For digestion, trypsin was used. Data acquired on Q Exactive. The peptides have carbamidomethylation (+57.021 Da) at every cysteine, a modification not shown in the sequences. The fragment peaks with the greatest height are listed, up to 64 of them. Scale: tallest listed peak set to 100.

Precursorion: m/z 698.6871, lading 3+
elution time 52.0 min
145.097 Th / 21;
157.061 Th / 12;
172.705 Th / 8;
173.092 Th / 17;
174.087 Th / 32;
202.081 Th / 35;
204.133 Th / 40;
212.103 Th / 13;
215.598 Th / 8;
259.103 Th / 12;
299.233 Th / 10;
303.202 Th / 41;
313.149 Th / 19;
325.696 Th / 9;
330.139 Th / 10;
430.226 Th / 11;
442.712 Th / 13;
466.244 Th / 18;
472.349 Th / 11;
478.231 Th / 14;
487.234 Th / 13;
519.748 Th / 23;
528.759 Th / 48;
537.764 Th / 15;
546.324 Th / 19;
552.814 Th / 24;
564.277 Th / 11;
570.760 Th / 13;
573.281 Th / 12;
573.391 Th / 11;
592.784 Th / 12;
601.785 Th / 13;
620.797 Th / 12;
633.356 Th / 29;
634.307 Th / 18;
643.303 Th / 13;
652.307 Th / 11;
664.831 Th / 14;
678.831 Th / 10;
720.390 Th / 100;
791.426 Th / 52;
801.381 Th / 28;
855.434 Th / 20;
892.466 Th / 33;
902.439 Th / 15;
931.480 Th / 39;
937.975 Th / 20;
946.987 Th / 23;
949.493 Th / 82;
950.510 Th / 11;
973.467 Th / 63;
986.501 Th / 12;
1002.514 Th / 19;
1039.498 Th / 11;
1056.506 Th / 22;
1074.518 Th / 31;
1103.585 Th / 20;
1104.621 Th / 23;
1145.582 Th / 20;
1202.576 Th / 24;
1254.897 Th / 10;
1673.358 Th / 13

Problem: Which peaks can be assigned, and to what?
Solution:
- y2, 204.133
- y3, 303.202
- y6, 546.324
- y7, 633.356
- y8, 720.390
- y9, 791.426
- y10, 892.466
- y11, 949.493
- y21^2, 946.987
- b2, 202.081
- b3, 259.103
- b4, 330.139
- b8, 801.381
- b9, 902.439
- b10, 973.467
- b10^2, 487.234
- b11, 1074.518
- b11^2, 537.764
- b12^2, 573.281
- b13, 1202.576
- b13^2, 601.785
- b14^2, 652.307
- y11-H2O, 931.480
- y11-H2O^2, 466.244
- y12-H2O, 1002.514
- y21-H2O^2, 937.975
- b9-H2O^2, 442.712
- b10-H2O^2, 478.231
- b11-H2O, 1056.506
- b11-H2O^2, 528.759
- b12-H2O^2, 564.277
- b13-H2O^2, 592.784
- b14-H2O^2, 643.303
- b15-H2O^2, 678.831
- a2, 174.087
- int(AT-CO), 145.097
- int(AT), 173.092

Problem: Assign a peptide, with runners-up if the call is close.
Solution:
1. NSGATRVN[+0.9840]TATAGTASSGSVVGK, probability 0.95